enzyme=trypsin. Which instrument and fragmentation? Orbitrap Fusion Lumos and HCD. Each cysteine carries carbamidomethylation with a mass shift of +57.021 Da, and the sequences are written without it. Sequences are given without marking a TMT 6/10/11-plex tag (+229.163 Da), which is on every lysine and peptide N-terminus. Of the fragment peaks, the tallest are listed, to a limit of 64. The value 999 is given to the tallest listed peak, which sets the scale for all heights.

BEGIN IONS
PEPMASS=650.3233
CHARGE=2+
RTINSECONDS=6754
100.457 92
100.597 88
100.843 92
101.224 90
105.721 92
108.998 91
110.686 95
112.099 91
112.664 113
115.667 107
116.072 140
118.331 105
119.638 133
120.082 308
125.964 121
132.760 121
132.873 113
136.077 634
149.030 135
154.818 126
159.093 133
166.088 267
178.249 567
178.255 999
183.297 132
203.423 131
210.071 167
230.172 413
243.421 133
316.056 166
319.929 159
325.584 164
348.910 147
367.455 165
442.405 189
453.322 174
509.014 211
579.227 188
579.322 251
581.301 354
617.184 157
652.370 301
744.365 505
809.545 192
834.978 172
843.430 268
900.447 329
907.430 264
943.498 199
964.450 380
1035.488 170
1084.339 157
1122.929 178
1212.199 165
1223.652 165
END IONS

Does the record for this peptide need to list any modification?
Yes, the peptide is modified: oxidation on M2.

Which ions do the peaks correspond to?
{"y1": 166.088, "b3": 581.301, "b4": 744.365, "b5": 907.430, "b6": 964.450, "b7": 1035.488, "b5-CH4SO": 843.430, "b6-CH4SO": 900.447, "immonium F": 120.082, "immonium Y": 136.077, "cleaved tag": 230.172}

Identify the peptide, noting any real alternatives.
FM(+15.99)GYYGAVF
Match confidence: 99%